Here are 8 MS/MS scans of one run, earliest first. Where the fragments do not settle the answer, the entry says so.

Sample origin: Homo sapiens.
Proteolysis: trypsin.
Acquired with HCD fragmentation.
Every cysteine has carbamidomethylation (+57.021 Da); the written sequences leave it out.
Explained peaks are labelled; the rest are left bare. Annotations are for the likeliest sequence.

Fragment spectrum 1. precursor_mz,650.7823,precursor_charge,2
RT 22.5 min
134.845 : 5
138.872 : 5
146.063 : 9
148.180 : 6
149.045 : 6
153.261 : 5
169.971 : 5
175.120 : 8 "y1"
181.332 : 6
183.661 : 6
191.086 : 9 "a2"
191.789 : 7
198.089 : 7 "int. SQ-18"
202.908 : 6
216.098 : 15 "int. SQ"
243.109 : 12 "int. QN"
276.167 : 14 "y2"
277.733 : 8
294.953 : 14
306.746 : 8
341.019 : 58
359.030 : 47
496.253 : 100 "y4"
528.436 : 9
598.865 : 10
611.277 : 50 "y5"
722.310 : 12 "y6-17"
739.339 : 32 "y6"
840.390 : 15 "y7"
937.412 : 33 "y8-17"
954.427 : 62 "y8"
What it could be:
* MSQNTQDGYTR (0.99)
Molecular formula: C51H81N17O21S
Calculated monoisotopic mass: 1299.5514 Da
Bond coverage: 7 of 10
Species: Homo sapiens
Order not fixed by the main ion series: M1-Q3, G8-Y9

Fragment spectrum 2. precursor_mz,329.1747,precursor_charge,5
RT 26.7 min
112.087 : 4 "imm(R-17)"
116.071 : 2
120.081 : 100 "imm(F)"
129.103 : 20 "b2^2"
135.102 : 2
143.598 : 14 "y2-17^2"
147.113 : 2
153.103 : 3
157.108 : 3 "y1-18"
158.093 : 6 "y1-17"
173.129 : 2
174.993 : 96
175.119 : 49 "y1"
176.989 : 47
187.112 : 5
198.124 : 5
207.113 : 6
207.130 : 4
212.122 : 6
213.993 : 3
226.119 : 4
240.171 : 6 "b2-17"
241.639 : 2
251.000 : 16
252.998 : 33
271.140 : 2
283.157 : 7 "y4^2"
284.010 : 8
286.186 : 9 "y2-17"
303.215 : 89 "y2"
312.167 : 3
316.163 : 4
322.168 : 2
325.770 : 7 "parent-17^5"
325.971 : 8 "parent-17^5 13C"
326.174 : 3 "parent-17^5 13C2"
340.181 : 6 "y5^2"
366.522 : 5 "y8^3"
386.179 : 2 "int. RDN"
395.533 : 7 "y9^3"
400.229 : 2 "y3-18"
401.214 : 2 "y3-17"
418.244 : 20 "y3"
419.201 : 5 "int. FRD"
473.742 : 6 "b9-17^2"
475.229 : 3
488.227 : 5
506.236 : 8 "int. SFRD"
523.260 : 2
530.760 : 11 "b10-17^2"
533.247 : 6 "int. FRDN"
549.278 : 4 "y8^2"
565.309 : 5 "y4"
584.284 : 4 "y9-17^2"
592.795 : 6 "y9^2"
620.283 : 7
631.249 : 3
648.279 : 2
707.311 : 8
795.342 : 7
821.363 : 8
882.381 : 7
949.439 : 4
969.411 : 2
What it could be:
* KKGGSSFRDNFDKR (0.99)
Molecular formula: C70H112N24O22
Calculated monoisotopic mass: 1640.8383 Da
Bond coverage: 8 of 13
Species: Homo sapiens
Order not fixed by the main ion series: G3-S5, F7-D9

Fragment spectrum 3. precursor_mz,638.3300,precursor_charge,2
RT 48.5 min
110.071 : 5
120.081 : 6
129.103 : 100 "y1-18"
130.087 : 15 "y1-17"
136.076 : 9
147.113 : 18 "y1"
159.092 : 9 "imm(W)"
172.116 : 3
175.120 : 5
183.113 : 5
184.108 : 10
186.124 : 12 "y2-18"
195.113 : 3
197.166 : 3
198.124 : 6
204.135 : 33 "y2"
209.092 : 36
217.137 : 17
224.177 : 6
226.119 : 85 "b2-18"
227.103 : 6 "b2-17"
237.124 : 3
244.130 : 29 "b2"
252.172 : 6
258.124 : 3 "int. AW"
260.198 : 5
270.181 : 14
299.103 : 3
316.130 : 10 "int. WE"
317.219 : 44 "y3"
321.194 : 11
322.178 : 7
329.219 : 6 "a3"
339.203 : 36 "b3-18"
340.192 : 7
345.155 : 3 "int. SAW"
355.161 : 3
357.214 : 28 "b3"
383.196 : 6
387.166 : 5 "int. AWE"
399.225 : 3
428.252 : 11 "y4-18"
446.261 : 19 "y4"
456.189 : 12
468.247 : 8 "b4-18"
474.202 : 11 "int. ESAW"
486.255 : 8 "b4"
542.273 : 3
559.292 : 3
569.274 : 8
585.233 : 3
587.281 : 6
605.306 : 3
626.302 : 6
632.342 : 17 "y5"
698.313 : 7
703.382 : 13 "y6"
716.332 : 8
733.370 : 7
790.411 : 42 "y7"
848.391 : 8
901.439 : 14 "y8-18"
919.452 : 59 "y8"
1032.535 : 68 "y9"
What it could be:
* N[Deamidated]KLESAWELGK (0.99)
Molecular formula: C57H90N14O19
Calculated monoisotopic mass: 1274.6507 Da
Bond coverage: 9 of 10
Order not fixed by the main ion series: N1-K2

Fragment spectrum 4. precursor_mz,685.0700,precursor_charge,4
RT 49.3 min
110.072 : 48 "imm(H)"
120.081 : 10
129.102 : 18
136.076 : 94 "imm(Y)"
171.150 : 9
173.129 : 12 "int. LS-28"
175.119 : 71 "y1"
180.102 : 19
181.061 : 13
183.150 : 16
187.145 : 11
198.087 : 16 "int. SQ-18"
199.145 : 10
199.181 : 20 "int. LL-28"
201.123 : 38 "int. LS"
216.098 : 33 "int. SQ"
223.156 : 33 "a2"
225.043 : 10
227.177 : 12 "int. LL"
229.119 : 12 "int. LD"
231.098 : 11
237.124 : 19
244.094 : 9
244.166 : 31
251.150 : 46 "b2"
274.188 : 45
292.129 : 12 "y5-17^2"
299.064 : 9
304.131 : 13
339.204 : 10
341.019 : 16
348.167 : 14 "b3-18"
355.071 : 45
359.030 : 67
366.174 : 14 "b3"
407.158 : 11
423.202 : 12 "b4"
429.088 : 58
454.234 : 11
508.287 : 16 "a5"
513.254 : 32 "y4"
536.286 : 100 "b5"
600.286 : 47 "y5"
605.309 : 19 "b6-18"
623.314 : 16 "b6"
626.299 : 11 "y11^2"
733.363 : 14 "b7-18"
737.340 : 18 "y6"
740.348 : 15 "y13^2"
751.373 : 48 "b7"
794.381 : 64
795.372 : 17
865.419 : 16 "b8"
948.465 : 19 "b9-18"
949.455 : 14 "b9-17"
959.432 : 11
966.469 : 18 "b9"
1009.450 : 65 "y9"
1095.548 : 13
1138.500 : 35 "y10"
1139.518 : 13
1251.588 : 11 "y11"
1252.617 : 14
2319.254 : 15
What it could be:
* HLDGLSQNTYQ[Deamidated]DLLESQGHSNSHR (0.60)
* HLDGLSQNTYQDLLESQGHSNSHR selected as M+1 (0.40)
A deamidated peptide is hard to tell from a heavier isotope of the unmodified one.
Species: Homo sapiens

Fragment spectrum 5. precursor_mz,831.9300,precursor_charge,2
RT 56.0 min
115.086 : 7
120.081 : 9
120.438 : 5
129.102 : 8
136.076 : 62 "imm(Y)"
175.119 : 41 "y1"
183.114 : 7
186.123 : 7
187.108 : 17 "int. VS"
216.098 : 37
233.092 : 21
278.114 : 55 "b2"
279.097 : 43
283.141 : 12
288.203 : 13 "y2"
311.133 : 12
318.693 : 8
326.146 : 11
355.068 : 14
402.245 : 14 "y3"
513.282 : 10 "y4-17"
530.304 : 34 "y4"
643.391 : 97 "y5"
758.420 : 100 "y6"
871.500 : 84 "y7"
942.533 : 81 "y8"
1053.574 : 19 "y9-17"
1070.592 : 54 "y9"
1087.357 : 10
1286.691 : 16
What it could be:
* YNVSQ[Deamidated]QALDLQNLR (0.50)
* YN[Deamidated]VSQQALDLQNLR (0.30)
* YNVSQQALDLQNLR selected as M+1 (0.15)

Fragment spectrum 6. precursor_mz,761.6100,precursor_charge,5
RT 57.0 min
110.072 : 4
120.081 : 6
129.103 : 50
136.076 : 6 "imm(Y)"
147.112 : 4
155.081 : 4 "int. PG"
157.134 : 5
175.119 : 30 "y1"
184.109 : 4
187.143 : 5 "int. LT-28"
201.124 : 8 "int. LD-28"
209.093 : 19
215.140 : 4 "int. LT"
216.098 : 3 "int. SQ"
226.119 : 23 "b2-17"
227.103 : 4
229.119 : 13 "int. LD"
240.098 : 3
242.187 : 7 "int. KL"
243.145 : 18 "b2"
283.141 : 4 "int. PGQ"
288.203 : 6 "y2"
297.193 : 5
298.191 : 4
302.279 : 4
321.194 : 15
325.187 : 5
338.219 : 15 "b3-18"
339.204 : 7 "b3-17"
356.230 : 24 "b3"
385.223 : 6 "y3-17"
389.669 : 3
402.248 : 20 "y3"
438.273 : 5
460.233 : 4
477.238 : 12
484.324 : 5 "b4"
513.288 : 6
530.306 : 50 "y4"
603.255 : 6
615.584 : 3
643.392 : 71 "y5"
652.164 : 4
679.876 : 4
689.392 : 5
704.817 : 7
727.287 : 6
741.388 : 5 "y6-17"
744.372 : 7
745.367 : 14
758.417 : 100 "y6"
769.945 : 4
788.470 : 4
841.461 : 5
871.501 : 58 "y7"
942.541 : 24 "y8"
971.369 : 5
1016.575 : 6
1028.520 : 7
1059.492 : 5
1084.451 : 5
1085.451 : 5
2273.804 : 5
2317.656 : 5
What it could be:
* NKLKPGQMEMLKLTMNKRYNVSQQALDLQNLR selected as M+1 (0.60)
* NKLKPGQMEMLKLTMNKRYN[Deamidated]VSQQALDLQNLR (0.10)
* NKLKPGQMEMLKLTMN[Deamidated]KRYNVSQQALDLQNLR (0.05)

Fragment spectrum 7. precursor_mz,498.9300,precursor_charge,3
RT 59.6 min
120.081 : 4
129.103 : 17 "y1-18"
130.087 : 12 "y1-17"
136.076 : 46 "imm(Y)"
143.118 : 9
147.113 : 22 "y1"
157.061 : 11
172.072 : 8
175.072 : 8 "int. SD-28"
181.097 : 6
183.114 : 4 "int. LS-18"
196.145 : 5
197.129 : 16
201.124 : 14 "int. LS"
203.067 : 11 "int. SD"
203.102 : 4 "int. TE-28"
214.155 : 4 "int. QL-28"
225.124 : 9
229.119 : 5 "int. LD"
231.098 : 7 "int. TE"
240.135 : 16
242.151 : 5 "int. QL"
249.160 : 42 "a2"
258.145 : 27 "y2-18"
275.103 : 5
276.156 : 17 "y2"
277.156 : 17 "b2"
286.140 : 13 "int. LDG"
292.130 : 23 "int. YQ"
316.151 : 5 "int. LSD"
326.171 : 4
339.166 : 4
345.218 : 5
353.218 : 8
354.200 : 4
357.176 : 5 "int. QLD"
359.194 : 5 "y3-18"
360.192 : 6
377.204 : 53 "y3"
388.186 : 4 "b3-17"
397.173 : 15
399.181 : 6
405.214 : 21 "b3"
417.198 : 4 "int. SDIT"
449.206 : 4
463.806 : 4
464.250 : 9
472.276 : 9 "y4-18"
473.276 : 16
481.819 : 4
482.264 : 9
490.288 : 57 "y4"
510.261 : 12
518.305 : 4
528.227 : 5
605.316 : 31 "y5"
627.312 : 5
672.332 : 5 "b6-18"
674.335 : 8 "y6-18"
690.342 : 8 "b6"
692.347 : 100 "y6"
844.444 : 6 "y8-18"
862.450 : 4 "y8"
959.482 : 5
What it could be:
* LYQLDGLSDITEK (0.99)
Molecular formula: C66H107N15O24
Calculated monoisotopic mass: 1493.7613 Da
Bond coverage: 10 of 12
Order not fixed by the main ion series: L1-Y2, L4-D5

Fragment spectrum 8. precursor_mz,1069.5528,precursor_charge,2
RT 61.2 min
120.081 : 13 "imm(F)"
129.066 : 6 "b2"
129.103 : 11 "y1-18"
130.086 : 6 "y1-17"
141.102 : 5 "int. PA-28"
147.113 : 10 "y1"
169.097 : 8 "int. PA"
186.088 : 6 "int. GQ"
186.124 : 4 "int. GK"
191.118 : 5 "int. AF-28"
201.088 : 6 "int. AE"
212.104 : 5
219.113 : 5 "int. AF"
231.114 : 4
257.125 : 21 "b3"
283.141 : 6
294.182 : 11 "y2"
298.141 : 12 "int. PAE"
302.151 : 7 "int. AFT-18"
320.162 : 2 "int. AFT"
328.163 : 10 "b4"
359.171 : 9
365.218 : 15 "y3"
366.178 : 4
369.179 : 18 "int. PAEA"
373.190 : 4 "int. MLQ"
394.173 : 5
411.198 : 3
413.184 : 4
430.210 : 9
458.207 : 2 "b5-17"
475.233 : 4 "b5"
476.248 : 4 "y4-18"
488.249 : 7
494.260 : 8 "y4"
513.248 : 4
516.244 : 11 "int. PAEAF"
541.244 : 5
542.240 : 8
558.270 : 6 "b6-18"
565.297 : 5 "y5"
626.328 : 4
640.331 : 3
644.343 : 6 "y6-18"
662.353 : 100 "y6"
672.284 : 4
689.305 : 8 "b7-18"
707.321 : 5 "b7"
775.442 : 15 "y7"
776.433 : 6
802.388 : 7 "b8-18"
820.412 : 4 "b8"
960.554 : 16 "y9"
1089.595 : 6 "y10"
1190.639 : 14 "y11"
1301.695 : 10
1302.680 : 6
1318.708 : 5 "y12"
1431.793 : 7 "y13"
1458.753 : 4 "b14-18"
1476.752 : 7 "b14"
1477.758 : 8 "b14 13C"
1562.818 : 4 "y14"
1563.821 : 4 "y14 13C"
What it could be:
* AGQAFTMLQTEGKIPAEAFK (0.99)
Molecular formula: C96H152N24O29S
Calculated monoisotopic mass: 2137.0878 Da
Bond coverage: 17 of 19
Species: Homo sapiens
Order not fixed by the main ion series: A1-G2, G12-K13